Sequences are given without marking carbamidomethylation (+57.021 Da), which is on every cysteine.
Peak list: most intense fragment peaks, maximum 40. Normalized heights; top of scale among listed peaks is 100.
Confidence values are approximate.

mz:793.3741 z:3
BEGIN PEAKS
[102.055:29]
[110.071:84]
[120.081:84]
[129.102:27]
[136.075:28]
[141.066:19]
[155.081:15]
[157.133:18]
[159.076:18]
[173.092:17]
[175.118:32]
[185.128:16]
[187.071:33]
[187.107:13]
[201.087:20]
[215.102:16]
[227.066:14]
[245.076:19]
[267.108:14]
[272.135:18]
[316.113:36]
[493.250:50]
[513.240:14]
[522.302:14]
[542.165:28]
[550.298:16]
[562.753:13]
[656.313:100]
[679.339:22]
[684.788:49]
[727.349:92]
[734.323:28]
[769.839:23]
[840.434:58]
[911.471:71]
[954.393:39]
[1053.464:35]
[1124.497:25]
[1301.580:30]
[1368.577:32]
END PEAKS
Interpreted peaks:
* 175.12 = y1
* 493.25 = y4
* 656.31 = y5
* 727.35 = y6
* 840.43 = y7
* 911.47 = y8
* 187.07 = b2
* 550.30 = b5
* 679.34 = b6
* 954.39 = b8
* 1053.46 = b9
* 1124.50 = b10
* 562.75 = b10 2+
* 1368.58 = b12
* 684.79 = b12 2+
* 734.32 = b13 2+
* 769.84 = b14 2+
* 272.14 = y2-NH3
* 159.08 = a2
* 522.30 = a5
* 157.13 = int. AI-CO
* 173.09 = int. AE-CO
* 185.13 = int. AI
* 187.11 = int. DV-CO
* 201.09 = int. AE
* 215.10 = int. DV
* 227.07 = int. ED-H2O
* 245.08 = int. ED
* 267.11 = int. HE
* 316.11 = int. AED
* 542.17 = int. HECD
* 102.06 = E immonium
* 110.07 = H immonium
* 120.08 = F immonium
* 136.08 = Y immonium
First choice: ADILHECDVAEDVAIAYGFNR
Probability correct: 0.99
Molecular formula: C103H156N28O35S; Monoisotopic mass: 2377.1009 Da; Matched intensity: 92%; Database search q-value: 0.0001; Protein: Phenylalanine--tRNA ligase beta subunit (bma-fars-3, A0A0I9R2Y5); Protein's organism: Brugia malayi; Measured neutral mass: 2377.100 Da

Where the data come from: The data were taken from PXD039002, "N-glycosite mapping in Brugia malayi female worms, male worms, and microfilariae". This sample is of Brugia malayi origin. Sample details: material: whole worms; time: adult male; treatment: PNGase F deglycosylation in 18O water; extract: total tryptic peptides (no enrichment). Proteolytic enzyme: trypsin. Mass spectrometer: Q Exactive.